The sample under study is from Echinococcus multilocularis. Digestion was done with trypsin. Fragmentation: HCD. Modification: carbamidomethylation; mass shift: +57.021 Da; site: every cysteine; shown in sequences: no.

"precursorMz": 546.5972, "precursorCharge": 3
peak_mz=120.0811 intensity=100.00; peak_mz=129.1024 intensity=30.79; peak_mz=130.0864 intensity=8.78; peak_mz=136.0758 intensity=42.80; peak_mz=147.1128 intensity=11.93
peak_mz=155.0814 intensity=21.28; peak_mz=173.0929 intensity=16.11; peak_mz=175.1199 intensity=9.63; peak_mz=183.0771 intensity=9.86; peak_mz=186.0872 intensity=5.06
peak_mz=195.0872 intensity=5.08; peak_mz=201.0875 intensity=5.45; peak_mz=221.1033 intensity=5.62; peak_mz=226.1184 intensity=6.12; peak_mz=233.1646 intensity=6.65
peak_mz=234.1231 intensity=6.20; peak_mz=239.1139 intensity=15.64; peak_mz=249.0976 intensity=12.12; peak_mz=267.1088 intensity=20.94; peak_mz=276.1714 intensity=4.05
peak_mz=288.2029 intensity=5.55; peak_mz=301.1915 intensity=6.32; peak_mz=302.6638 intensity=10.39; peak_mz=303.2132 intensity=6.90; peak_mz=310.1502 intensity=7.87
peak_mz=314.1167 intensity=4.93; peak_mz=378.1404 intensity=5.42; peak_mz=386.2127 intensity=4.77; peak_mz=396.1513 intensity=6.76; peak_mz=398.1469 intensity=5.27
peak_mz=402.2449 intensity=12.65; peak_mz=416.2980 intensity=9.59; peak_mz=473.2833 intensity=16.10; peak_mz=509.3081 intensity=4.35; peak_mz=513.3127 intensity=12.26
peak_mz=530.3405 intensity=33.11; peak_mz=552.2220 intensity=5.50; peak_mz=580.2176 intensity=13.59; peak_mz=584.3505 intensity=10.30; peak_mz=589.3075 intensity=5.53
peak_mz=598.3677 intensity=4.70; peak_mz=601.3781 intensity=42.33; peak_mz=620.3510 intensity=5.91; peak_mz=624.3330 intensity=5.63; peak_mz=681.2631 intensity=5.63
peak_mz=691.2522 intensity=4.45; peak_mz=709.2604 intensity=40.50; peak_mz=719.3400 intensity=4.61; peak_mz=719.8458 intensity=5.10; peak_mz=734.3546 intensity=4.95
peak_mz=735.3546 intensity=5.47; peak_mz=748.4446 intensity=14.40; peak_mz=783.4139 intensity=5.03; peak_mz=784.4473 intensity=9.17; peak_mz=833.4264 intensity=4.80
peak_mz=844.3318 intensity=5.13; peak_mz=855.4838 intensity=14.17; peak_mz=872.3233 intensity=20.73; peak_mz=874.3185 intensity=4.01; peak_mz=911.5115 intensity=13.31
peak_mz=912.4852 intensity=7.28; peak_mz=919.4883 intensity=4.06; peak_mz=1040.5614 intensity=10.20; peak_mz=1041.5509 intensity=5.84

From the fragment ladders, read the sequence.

Precursor m/z 546.5972 at 3+ works out to 1636.770 Da neutral mass.

y ladder (C-terminus first), start = water + proton (19.018):
y1 147.1128: +128.0950 = K
y2 303.2132: +156.1004 = R
y3 416.2980: +113.0848 = L/I
y4 530.3405: +114.0425 = N
y5 601.3781: +71.0376 = A
y6 748.4446: +147.0665 = F
y7 911.5115: +163.0669 = Y
y8 1040.5614: +129.0499 = E
Delta mass, final y ion to intact peptide (MH+): 597.22 = residues not identified by this step

Putting the steps together: <597.22>EYFANLRK. This is not a full sequence. L = Leu or Ile.

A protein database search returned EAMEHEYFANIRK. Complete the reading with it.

597.22: EAMEH, 597.222 by calculation
Whole peptide: calculated 1636.767 Da, measured 1636.770.

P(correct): 99%
Ions assigned:
m/z 120.0811: imm. F
m/z 136.0758: imm. Y
m/z 601.3781: y5
m/z 709.2604: b6-H2O
m/z 530.3405: y4
m/z 129.1024: y1-H2O
m/z 267.1088: internal EH
m/z 872.3233: b7-H2O
m/z 173.0929: a2
m/z 239.1139: internal EH-CO
m/z 748.4446: y6
m/z 580.2176: b5-H2O
m/z 911.5115: y7
m/z 513.3127: y4-NH3
m/z 249.0976: internal EH-H2O
m/z 147.1128: y1
m/z 584.3505: y5-NH3
m/z 1040.5614: y8
m/z 183.0771: b2-H2O
m/z 416.2980: y3
m/z 130.0864: y1-NH3
m/z 303.2132: y2
m/z 396.1513: internal EHE
m/z 301.1915: y5²⁺
m/z 589.3075: y9²⁺
m/z 201.0875: b2
m/z 378.1404: internal EHE-H2O
m/z 398.1469: internal MEH
m/z 719.8458: y11²⁺+i
m/z 186.0872: internal AN
m/z 314.1167: b3-H2O
m/z 719.3400: y11²⁺